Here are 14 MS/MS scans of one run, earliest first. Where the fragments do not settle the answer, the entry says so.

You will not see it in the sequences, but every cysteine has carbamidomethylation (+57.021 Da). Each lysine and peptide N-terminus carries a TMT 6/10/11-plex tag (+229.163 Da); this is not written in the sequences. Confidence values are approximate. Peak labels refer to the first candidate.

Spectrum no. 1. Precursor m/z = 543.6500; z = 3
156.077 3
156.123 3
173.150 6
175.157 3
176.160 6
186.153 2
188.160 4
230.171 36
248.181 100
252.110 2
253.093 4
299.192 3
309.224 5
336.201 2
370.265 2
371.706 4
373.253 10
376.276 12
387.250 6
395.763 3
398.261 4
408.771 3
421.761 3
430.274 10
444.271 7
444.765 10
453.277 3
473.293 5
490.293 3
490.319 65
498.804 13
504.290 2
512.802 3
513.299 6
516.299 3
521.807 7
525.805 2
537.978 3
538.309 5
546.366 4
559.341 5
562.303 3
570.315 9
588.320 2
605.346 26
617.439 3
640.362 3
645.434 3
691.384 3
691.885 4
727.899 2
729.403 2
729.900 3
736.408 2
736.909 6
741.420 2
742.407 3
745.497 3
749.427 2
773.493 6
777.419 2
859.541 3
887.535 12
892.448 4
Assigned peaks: no assignments
Sequence: no peptide assigned

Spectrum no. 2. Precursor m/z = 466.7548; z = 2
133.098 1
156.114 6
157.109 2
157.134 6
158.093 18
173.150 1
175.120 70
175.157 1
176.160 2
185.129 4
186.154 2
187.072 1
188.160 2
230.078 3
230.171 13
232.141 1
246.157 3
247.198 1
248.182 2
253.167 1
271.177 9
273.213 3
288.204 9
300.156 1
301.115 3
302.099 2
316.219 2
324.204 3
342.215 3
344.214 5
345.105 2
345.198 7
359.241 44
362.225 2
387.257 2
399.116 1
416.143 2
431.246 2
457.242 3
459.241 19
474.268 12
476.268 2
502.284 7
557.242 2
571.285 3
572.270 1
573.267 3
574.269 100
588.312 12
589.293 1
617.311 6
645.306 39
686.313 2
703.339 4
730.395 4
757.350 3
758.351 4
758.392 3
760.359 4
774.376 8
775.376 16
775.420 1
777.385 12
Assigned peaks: no assignments
Sequence: unassigned

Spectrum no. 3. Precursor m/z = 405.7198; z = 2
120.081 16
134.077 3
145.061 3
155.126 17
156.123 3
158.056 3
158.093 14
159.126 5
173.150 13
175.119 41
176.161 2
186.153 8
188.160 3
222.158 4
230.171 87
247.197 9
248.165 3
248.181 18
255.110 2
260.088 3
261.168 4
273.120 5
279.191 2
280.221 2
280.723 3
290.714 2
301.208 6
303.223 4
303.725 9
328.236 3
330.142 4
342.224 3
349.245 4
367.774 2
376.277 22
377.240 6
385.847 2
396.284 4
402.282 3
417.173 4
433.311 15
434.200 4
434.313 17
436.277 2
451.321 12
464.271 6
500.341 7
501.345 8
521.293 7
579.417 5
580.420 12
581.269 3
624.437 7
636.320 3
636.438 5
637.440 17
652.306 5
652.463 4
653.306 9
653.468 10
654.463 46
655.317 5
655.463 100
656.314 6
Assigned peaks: no assignments
Sequence: unidentified

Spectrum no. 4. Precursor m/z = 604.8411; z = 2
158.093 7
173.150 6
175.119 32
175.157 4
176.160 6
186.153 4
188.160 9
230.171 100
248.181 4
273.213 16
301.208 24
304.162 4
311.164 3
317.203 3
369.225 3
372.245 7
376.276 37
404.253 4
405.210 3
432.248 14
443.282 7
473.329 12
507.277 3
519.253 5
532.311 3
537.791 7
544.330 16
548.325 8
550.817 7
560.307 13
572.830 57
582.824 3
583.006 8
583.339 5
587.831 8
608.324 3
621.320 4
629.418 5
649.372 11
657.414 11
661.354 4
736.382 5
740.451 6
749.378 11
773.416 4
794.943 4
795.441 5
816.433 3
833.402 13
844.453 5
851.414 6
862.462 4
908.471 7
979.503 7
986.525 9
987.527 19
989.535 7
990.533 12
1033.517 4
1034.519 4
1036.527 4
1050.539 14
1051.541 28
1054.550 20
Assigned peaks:
376.276 y(1)
548.325 y(3)
649.372 y(4)
405.210 y(5)++
908.471 y(6)
301.208 b(1)
560.307 b(3)
661.354 b(4)
833.402 b(6)
273.213 a(1)
532.311 a(3)
230.171 tag ion
Sequence: AVCTDGK
Assignment confidence: uncertain, 50%

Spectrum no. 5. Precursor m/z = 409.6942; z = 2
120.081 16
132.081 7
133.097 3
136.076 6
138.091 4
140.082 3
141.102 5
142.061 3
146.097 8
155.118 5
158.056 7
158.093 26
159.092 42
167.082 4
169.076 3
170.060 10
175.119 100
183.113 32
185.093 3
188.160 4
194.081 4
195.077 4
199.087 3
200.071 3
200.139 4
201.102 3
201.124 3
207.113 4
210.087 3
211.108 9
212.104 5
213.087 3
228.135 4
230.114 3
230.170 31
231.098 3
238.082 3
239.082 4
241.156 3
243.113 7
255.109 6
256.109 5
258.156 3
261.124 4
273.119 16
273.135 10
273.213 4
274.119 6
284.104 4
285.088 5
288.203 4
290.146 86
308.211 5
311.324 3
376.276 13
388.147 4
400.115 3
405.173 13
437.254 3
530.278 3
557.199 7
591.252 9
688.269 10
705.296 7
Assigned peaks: no assignments
Sequence: unidentified

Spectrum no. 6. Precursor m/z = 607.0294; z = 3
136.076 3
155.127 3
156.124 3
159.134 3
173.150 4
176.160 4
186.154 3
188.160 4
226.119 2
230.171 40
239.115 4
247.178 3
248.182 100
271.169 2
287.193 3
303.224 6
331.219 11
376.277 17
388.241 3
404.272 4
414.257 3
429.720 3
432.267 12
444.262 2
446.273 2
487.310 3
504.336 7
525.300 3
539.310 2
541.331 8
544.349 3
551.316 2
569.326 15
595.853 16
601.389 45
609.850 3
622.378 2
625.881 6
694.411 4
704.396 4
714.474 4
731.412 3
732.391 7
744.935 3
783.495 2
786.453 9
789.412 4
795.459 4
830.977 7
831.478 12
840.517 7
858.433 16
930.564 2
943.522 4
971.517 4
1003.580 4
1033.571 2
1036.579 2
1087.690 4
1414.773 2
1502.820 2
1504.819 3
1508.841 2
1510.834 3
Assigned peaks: no assignments
Sequence: no confident match

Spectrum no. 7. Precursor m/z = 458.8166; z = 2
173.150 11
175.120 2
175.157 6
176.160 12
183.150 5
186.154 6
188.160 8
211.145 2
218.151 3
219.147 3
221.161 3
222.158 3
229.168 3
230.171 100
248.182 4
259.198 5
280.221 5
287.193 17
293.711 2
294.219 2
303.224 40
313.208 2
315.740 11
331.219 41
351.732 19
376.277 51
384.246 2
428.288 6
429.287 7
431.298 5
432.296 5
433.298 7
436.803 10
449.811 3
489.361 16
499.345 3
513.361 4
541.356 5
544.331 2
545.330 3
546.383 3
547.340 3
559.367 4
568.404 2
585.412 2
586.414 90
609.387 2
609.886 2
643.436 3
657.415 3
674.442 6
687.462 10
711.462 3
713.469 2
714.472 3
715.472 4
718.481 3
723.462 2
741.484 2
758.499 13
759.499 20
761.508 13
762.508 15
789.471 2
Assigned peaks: no assignments
Sequence: none found

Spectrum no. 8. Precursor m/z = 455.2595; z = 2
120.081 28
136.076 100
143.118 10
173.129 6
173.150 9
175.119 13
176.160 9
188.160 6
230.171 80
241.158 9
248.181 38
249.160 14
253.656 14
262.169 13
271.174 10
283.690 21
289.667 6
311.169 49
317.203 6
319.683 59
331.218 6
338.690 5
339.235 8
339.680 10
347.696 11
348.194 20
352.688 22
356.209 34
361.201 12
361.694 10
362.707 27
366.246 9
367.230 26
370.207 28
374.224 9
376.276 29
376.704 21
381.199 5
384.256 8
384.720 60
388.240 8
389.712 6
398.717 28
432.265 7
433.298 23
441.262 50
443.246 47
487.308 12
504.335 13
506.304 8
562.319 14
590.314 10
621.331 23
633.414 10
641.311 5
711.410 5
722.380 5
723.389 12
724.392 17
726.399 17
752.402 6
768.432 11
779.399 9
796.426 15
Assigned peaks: no assignments
Sequence: unassigned

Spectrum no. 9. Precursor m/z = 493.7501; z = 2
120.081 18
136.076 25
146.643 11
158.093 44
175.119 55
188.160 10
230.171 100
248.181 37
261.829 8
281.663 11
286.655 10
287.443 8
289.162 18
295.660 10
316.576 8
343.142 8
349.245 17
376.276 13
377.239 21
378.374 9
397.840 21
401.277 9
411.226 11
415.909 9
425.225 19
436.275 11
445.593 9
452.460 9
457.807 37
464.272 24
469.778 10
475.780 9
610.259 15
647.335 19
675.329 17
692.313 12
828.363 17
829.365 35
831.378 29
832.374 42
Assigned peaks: no assignments
Sequence: not identified

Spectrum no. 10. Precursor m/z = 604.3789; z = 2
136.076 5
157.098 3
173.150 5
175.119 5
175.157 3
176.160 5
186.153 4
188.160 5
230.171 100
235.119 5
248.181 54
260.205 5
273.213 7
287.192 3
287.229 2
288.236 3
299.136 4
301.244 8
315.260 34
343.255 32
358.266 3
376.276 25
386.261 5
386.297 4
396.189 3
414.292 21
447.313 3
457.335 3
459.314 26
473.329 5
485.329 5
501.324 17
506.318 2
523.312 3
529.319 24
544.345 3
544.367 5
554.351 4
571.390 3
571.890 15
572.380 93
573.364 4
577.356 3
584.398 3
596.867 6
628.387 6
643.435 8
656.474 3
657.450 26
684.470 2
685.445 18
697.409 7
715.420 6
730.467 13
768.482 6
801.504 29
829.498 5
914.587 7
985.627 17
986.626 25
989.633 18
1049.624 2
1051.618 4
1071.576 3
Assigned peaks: no assignments
Sequence: unidentified

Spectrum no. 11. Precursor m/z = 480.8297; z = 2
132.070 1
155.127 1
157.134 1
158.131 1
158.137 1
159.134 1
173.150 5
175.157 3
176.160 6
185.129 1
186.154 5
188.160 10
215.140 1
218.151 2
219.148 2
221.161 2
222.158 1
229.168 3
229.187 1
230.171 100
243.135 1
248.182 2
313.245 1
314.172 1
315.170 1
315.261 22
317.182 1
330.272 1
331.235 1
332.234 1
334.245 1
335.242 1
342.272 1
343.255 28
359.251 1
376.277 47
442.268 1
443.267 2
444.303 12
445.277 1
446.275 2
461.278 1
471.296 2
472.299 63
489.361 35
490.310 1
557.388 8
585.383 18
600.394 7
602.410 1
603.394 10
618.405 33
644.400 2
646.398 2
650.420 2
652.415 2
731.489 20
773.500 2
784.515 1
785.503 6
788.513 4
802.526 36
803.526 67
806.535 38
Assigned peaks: no assignments
Sequence: not identified

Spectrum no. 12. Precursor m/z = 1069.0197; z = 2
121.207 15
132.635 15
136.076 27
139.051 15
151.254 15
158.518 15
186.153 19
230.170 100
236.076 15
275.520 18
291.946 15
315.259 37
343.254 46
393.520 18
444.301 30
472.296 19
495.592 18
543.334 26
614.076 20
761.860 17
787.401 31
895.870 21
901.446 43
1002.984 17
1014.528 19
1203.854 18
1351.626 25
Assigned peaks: no assignments
Sequence: no peptide assigned

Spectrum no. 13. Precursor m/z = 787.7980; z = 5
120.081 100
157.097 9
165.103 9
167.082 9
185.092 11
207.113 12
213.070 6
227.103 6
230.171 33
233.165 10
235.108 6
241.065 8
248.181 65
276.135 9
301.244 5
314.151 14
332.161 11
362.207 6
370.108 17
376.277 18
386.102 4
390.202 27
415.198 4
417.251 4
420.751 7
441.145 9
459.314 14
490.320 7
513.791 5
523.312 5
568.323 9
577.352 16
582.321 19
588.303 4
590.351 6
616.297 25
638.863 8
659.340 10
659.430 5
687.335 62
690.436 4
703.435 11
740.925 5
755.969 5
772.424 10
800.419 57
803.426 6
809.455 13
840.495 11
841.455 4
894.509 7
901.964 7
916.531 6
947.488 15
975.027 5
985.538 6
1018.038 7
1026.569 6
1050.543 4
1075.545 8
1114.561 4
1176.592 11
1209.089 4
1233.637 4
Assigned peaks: no assignments
Sequence: no reliable match

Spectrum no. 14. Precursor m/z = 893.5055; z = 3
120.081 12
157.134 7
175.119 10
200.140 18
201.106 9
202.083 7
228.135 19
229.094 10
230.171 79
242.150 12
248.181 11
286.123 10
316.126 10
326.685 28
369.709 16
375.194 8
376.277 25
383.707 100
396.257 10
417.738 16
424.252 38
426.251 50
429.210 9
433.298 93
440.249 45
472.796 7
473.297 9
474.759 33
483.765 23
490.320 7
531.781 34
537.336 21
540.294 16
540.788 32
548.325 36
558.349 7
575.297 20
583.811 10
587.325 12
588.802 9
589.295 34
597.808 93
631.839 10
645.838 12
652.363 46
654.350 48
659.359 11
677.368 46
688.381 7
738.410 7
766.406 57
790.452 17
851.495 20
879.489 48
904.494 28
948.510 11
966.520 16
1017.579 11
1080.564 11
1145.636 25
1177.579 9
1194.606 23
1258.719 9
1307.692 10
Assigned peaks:
376.277 y(1)
433.298 y(2)
424.252 b(2)
537.336 b(3)
652.363 b(4)
326.685 b(4)++
766.406 b(5)
383.707 b(5)++
879.489 b(6)
440.249 b(6)++
966.520 b(7)
483.765 b(7)++
1080.564 b(8)
540.788 b(8)++
1194.606 b(9)
597.808 b(9)++
1307.692 b(10)
654.350 b(10)++
659.359 y(4)-NH3
375.194 b(5)-NH3++
948.510 b(7)-H2O
474.759 b(7)-H2O++
531.781 b(8)-H2O++
1177.579 b(9)-NH3
588.802 b(9)-H2O++
589.295 b(9)-NH3++
645.838 b(10)-NH3++
396.257 a(2)
738.410 a(5)
851.495 a(6)
200.140 int NI-CO
202.083 int SN
228.135 int NI
229.094 int NN
242.150 int IGA
316.126 int SNN
429.210 int NISN
230.171 tag ion
Sequence: GHLDNISNNLLIGAINIENGK at M+1
Assignment confidence: probable, 90%
Intensity explained: 73%
Residues the ladder does not order: G1-H2, L11-N19

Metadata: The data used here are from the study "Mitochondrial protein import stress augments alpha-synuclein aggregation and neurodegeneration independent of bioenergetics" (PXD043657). Sample from Mus musculus. Conditions of this sample: material: spinal cord, Triton X-100 insoluble fraction; extract: 0.5% Triton X-100 insoluble fraction. Proteins were subjected to digestion with trypsin. MS used: Orbitrap Fusion Lumos.